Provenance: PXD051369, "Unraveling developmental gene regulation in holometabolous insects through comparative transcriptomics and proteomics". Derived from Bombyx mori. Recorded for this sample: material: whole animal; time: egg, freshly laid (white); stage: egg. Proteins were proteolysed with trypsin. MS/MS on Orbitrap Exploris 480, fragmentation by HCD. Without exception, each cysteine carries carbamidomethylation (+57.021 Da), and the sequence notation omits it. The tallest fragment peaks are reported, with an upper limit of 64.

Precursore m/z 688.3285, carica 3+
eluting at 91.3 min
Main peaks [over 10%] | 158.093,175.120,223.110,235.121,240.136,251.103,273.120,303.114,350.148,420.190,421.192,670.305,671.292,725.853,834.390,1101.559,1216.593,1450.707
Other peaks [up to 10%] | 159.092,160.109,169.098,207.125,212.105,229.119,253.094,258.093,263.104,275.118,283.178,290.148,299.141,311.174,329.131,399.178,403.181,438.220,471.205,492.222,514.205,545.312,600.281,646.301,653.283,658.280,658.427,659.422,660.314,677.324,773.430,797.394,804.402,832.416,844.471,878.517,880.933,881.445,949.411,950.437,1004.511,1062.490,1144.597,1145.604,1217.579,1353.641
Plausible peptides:
  AACPAAAPHDPCADLAWLR 99%
Theoretical neutral mass: 2061.9513 Da; Mass error: +6.0 ppm; Share of listed intensity explained: 58%; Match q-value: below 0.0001; Measured neutral mass: 2061.964 Da
Fragment assignments:
158.093: y1-17
159.092: immonium W
169.098: int. PA
175.120: y1
207.125: int. PH-28
229.119: int. DL
235.121: int. PH
240.136: int. PAA
253.094: int. HD
258.093: int. CP
275.118: a3
303.114: b3
311.174: int. PAAA
329.131: int. ACP
350.148: int. PHD
471.205: b5
545.312: y4
600.281: y10-17(2+)
677.324: y11(2+)
725.853: y12(2+)
773.430: y6
832.416: y15(2+)
844.471: y7
880.933: y16(2+)
1004.511: y8
1101.559: y9
1216.593: y10
1353.641: y11
1450.707: y12